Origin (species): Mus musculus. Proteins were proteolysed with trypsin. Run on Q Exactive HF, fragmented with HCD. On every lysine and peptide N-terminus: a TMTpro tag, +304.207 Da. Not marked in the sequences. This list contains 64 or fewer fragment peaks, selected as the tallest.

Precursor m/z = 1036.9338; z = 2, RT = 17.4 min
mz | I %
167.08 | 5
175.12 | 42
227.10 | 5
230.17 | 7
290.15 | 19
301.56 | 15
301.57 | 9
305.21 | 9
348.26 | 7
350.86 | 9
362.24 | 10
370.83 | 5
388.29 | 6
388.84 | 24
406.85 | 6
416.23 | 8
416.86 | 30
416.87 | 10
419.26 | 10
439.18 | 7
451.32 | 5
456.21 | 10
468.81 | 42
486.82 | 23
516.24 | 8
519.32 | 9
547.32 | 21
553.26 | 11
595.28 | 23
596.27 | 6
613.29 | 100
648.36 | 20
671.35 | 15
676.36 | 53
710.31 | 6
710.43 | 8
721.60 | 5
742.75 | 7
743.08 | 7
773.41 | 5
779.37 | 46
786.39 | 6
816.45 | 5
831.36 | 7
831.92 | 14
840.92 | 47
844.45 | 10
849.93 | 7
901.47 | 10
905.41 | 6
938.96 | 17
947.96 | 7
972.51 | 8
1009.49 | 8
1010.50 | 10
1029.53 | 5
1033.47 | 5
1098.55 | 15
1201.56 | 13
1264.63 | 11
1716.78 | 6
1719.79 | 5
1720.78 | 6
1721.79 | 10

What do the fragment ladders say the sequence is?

Precursor m/z = 1036.9338, charge = 2+, neutral mass = 2071.853 Da.

y series, read from the C-terminus, starting from water plus a proton (19.018):
y1 175.12: +156.10 = R
y2 290.15: +115.03 = D
y4 516.24: +226.09 = a gap that could be E + P
y5 613.29: +97.05 = P
What is left from the last y ion to MH+: 1459.57 = an unresolved gap

The b-ion series, read from the N-terminus, with a start of 1.007 (one proton):
b1 362.24: +361.23 = G with the terminal +304.21
b2 419.26: +57.02 = G
b3 547.32: +128.06 = Q
b4 676.36: +129.04 = E
b5 773.41: +97.05 = P
b6 844.45: +71.04 = A
b7 901.47: +57.02 = G
b8 972.51: +71.04 = A
b9 1029.53: +57.02 = G

Joining the ladders at b 1029.53 and y 613.29: 431.05 = an unresolved gap

Combined: GGQEPAGAG[gap 431.05]P[gap 226.09]DR. These steps give only the mass of each gap.

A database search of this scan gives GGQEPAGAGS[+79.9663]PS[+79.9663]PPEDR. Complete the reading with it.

S[+79.9663]PS[+79.9663] weighs 431.049, for the gap of 431.05.
PE weighs 226.095, for the gap of 226.09.
Peptide mass: 2071.857 Da (calculated).

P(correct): 99%
Identified fragments: 175.12 -> y1, 290.15 -> y2, 516.24 -> y4, 613.29 -> y5, 362.24 -> b1, 419.26 -> b2, 547.32 -> b3, 676.36 -> b4, 773.41 -> b5, 844.45 -> b6, 901.47 -> b7, 972.51 -> b8, 1029.53 -> b9, 595.28 -> y5-H2O, 596.27 -> y5-NH3, 779.37 -> y7-H3PO4, 1098.55 -> b10-H3PO4, 519.32 -> a3, 648.36 -> a4, 816.45 -> a6, 227.10 -> int EP, 439.18 -> int PPED, 305.21 -> intact tag